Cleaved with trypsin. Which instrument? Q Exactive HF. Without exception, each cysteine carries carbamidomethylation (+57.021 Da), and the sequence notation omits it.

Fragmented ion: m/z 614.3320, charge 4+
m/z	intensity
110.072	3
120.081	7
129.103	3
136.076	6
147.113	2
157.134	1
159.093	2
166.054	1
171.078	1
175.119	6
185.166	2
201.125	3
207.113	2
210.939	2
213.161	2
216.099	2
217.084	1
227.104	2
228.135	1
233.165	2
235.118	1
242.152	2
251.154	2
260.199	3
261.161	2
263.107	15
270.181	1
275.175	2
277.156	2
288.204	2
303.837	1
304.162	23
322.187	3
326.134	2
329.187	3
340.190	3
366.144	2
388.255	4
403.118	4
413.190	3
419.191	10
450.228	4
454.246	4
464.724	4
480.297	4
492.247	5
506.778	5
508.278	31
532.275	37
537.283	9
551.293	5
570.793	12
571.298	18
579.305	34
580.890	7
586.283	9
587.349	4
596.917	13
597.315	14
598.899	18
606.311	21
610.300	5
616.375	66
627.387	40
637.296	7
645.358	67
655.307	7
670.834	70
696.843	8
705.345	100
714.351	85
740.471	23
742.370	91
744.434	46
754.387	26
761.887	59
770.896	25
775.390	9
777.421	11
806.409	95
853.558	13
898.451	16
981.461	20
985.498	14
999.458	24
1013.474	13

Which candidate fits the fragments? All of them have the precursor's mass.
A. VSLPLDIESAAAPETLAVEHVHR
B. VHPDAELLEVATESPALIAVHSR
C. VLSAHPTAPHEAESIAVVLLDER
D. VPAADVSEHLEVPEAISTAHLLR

C, namely VLSAHPTAPHEAESIAVVLLDER. Ion types: b and y; matched: 1 for A, 2 for B, 15 for C and 2 for D.

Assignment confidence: 0.99
Peak annotations: b14-H2O++ at 705.345 | b16++ at 806.409 | b14++ at 714.351 | b13++ at 670.834 | y5+ at 645.358 | b15-H2O++ at 761.887 | y6+ at 744.434 | y4+ at 532.275 | b5+ at 508.278 | b15++ at 770.896 | y2+ at 304.162 | b12++ at 606.311 | b12-H2O++ at 597.315 | b11++ at 570.793 | b8+ at 777.421 | y3+ at 419.191 | y1+ at 175.119 | a5+ at 480.297 | LS internal at 201.125 | H immonium at 110.072 | b2+ at 213.161 | a2+ at 185.166 | HP internal at 235.118 | AVV internal at 270.181 | ES internal at 217.084